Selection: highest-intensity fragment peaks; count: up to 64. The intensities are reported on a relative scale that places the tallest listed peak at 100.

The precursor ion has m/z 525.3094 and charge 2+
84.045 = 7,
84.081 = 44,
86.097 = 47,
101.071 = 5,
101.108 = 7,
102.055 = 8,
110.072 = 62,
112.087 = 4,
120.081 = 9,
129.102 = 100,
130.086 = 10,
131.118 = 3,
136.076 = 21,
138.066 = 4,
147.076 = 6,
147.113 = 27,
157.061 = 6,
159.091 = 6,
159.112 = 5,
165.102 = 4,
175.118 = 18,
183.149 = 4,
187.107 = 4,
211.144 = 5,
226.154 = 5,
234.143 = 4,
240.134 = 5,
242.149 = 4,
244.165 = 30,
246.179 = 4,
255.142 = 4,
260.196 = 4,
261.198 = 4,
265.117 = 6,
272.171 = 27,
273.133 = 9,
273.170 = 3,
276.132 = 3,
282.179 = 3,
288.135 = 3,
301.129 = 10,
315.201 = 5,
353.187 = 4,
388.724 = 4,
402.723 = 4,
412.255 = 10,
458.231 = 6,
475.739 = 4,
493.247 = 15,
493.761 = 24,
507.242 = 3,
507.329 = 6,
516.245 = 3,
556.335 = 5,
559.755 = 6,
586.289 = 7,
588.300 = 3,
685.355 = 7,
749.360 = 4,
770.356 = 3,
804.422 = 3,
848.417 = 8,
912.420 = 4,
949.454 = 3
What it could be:
1. KLDHPNVVK (confidence 0.55)
2. RVPSPTPAPK (confidence 0.20)
Another sequence also explains some of the peaks.
Observed mass: 1048.604 Da
Annotated peaks, taking the likeliest candidate: 84.08 immonium K-NH3 | 86.10 immonium L/I | 101.11 a(1) | 110.07 immonium H | 129.10 y(1)-H2O | 130.09 y(1)-NH3 | 147.11 y(1) | 246.18 y(2) | 353.19 b(6)(2+) | 402.72 b(7)(2+) | 556.34 y(5) | 804.42 b(7)

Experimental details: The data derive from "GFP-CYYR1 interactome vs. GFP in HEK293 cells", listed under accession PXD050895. The sample originates from Homo sapiens. Sample details: strain: HEK293; material: cell lysate; extract: GFP-Trap affinity pull-down. Digested with trypsin. Fragmentation was carried out by HCD, with Q Exactive HF-X as the instrument.